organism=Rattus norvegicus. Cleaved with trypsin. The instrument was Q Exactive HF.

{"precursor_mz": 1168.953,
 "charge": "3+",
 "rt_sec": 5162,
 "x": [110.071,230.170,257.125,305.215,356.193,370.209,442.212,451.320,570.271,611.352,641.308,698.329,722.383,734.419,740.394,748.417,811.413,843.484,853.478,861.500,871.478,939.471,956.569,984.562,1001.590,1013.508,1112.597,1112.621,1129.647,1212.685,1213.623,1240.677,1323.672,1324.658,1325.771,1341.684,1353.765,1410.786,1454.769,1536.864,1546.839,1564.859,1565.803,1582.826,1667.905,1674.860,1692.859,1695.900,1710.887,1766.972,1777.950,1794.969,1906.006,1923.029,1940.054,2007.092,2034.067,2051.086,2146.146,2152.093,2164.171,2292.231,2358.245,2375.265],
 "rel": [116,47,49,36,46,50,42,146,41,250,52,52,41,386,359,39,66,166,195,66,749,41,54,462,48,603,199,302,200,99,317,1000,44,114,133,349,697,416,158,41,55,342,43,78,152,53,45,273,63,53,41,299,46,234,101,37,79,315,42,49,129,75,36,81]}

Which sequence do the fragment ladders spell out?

The precursor, m/z 1168.953 with charge state 3+, has neutral mass 3503.837 Da.

The y ladder begins at 19.018 (water plus a proton) and is read from the C-terminus:
y1 451.320: +432.302 = K(+304.21)
y2 611.352: +160.032 = C(+57.02)
y3 740.394: +129.042 = E
y4 853.478: +113.084 = L/I
y5 1013.508: +160.030 = C(+57.02)
y7 1213.623: +200.115 = a mass that would fit L/I + S, or T + V
y8 1341.684: +128.061 = Q
y9 1454.769: +113.085 = L/I
y10 1582.826: +128.057 = Q
y11 1710.887: +128.061 = Q
y 2152.093: +441.206 = unidentified residues
Difference between MH+ and the last y ion: 1352.75 = unidentified residues

In the b series, reading runs from the N-terminus and begins at a proton (1.007):
b 734.419: +733.412 = unidentified residues
b 871.478: +137.059 = H
b 984.562: +113.084 = L/I
b 1112.621: +128.059 = Q
b 1240.677: +128.056 = Q
b 1353.765: +113.088 = L/I
b 1410.786: +57.021 = G
b 1564.859: +154.073 = a mass that would fit G + P
b 1695.900: +131.041 = M
b 1794.969: +99.069 = V
b 1923.029: +128.060 = Q
b 2051.086: +128.057 = Q
b 2164.171: +113.085 = L/I
b 2292.231: +128.060 = Q

So far the sequence reads [733.412]HLQQLG[154.073]MVQQLQ[200.115]C(+57.02)LEC(+57.02)K(+304.21), with masses in place of the unread parts. Leu and Ile weigh the same, so both are written L.

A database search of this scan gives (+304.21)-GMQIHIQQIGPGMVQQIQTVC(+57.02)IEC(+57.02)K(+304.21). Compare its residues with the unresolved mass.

- (+304.21)-GMQI: calculated 733.412, observed 733.412
- PG: calculated 154.074, observed 154.073
- TV: calculated 200.116, observed 200.115
The peptide's calculated mass is 3503.837 Da.

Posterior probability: 0.99
What each peak is: b8 (1240.677) | b5 (871.478) | b9 (1353.765) | y5 (1013.508) | b6 (984.562) | b10 (1410.786) | b4 (734.419) | y3 (740.394) | y8 (1341.684) | b12 (1564.859) | y7 (1213.623) | b16 (2051.086) | b7 (1112.621) | b14 (1794.969) | b13 (1695.900) | y2 (611.352) | b15 (1923.029) | y4 (853.478) | a5 (843.484) | y9 (1454.769) | a13 (1667.905) | y1 (451.320) | a9 (1325.771) | b17 (2164.171) | immonium H (110.071) | y8-NH3 (1324.658) | a8 (1212.685) | b19-H2O (2375.265) | b16-NH3 (2034.067) | y10 (1582.826) | b18 (2292.231) | y11 (1710.887) | b12-H2O (1546.839) | a6 (956.569) | a14 (1766.972) | internal PGMVQQ (641.308) | internal IQQ (370.209) | internal QQ (257.125) | y16 (2152.093) | internal VQQ (356.193) | b15-NH3 (1906.006) | y8-H2O (1323.672) | y10-NH3 (1565.803) | b17-H2O (2146.146) | b14-NH3 (1777.950) | y3-H2O (722.383) | a12 (1536.864) | cleaved tag (305.215)